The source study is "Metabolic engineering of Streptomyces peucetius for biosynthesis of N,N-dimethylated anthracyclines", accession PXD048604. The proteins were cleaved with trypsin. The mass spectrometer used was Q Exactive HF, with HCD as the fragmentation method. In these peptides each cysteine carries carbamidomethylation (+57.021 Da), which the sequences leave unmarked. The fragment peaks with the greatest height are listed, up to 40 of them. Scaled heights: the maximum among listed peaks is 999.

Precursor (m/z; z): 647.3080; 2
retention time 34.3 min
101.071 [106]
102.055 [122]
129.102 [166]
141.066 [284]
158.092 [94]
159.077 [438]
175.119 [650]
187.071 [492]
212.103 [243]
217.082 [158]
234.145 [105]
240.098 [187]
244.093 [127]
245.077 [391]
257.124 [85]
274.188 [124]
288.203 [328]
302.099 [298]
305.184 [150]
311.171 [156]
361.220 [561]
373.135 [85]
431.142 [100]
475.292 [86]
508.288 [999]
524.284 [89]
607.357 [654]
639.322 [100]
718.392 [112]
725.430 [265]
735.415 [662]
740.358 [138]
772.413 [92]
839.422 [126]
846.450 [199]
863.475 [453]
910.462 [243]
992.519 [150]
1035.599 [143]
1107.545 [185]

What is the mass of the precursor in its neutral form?
Neutral mass: 1292.601 Da; formula: (m/z − 1.00728) × 2.

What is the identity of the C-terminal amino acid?
R = arginine.

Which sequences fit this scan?
GEN[Deamidated]EQQVFSVR, secure, 99%

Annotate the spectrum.
y1 175.119
y2 274.188
y3 361.220
y4 508.288
y5 607.357
y6 735.415
y7 863.475
y8 992.519
y9 1107.545
b2 187.071
b3 302.099
b4 431.142
y1-NH3 158.092
y6-NH3 718.392
y7-NH3 846.450
a2 159.077
internal EN[Deamidated]-CO 217.082
internal EN[Deamidated] 245.077
internal QQ 257.124
internal N[Deamidated]EQ 373.135
Imm-Q 101.071
Imm-E 102.055